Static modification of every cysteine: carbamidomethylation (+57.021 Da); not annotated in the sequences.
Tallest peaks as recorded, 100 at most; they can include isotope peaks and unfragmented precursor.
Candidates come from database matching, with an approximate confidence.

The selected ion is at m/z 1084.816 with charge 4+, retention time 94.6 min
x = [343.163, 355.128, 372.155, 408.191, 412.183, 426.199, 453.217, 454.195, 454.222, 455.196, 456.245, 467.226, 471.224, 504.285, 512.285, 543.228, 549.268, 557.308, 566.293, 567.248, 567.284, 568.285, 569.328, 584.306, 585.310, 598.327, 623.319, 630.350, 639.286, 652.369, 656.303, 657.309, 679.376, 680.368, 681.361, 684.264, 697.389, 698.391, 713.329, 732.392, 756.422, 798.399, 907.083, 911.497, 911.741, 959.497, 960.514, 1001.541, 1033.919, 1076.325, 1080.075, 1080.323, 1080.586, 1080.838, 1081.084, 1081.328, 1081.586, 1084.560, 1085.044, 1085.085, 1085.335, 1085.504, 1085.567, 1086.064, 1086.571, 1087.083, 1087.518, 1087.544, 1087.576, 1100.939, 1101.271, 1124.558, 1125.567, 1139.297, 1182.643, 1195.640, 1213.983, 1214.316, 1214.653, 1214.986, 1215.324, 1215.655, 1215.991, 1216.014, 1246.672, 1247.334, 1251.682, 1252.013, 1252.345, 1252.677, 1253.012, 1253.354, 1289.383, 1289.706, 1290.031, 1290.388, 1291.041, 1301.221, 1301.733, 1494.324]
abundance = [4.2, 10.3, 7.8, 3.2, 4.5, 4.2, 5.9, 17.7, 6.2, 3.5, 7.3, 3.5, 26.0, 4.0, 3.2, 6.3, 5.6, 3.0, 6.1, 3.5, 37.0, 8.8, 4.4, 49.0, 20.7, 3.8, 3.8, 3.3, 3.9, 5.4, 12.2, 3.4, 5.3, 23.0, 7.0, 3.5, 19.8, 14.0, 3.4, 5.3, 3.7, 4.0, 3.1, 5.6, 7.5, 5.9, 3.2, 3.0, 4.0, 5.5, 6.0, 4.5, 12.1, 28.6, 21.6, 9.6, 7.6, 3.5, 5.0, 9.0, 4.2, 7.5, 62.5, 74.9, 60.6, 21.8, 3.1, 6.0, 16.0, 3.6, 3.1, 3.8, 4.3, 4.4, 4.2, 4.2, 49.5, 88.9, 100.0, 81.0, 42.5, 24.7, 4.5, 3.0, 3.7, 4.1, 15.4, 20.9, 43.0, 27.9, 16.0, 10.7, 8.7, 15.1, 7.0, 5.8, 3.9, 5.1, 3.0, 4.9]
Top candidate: QNEVIIPENAMIGDVLVLTKPLGTQVAVNAHQWLEKPDR [90%]
Elemental formula: C193H315N53O58S
Explained intensity: 58%
Bonds covered: 5 of 38
Neutral mass: 4335.235 Da
Peak annotations: 343.16 [int. NEV]; 355.13 [b3-17]; 372.16 [b3]; 412.18 [int. PENA]; 453.22 [b4-18]; 454.20 [b4-17]; 455.20 [b4-17 iso1]; 456.25 [int. NEVI]; 471.22 [b4]; 543.23 [int. PENAM]; 557.31 [int. WLEK]; 566.29 [b5-18]; 567.28 [b5-17]; 568.29 [b5-17 iso1]; 584.31 [b5]; 585.31 [b5 iso1]; 679.38 [b6-18]; 680.37 [b6-17]; 697.39 [b6]; 698.39 [b6 iso1]; 1080.08 [y19^2+]; 1080.32 [parent-18^4+]; 1080.59 [parent-17^4+]; 1080.84 [parent-17^4+ iso1]; 1081.08 [b20-17^2+]; 1081.59 [b20-17^2+ iso1]; 1213.98 [y33^3+]; 1214.32 [y33^3+ iso1]; 1214.65 [y33^3+ iso2]; 1214.99 [y33^3+ iso3]; 1251.68 [y34^3+]; 1252.01 [y34^3+ iso1]; 1252.35 [y34^3+ iso2]; 1252.68 [y34^3+ iso3]; 1289.38 [y35^3+]; 1289.71 [y35^3+ iso1]; 1290.03 [y35^3+ iso2]

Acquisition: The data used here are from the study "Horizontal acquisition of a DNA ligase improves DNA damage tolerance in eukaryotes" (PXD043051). Sample origin: Adineta vaga. The sample: material: whole animal soluble protein extract. Protein digestion was performed with trypsin. Instrument used: timsTOF Pro.